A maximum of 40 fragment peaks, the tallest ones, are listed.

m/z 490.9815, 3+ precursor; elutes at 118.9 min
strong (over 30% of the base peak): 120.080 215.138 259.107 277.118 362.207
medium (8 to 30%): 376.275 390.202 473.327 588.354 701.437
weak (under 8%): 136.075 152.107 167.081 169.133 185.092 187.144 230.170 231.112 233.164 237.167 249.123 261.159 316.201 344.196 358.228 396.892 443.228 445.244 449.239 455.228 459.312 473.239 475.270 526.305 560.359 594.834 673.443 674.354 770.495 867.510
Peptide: [+229.1629]-TGSLLPSLPK[+229.1629] (0.90)
PTMs: a TMT 6/10/11-plex tag on the N-terminus and a TMT 6/10/11-plex tag on K10; Formula: C62[13C]8H121N13[15N]2O18; Share of listed intensity explained: 17%; Cleavages seen: 6 of 9; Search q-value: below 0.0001; Taxon: Felis catus
Peak identities: y1 376.275, y2 473.327, y2^2 237.167, y4 673.443, y5 770.495, b3 475.270, b4 588.354, b5 701.437, b7-H2O 867.510, a4 560.359, tag ion 230.170

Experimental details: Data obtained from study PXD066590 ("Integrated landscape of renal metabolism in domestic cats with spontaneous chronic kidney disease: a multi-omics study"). The biological material was derived from Felis catus. The proteins underwent trypsin digestion. The instrument used was Orbitrap Fusion Lumos.